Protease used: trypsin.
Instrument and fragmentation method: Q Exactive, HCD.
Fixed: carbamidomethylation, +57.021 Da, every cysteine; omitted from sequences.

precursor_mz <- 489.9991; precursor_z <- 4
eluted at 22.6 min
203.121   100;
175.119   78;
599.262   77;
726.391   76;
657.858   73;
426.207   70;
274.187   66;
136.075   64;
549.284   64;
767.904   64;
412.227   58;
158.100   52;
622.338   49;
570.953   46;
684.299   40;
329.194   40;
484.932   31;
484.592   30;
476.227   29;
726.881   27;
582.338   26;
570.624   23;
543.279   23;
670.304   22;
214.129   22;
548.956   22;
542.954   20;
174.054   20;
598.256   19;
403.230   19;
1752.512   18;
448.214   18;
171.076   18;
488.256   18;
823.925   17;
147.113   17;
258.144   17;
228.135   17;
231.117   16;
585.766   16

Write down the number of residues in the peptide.
It has 16 residues.

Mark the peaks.
m/z 175.119: y1
m/z 203.121: a2
m/z 231.117: b2
m/z 274.187: y2
m/z 403.230: y3
m/z 476.227: b12^3
m/z 484.592: y12^3
m/z 622.338: y10^2
m/z 657.858: y11^2
m/z 726.391: y12^2

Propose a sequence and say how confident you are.
MVQM(ox)HANAREEIKEVR, probability 95%

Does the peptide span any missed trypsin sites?
Yes: after R9 and K13 (2 in all).

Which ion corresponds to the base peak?
The ion at m/z 203.121 is a2, corresponding to the first 2 residues (MV), charge 1+, minus CO.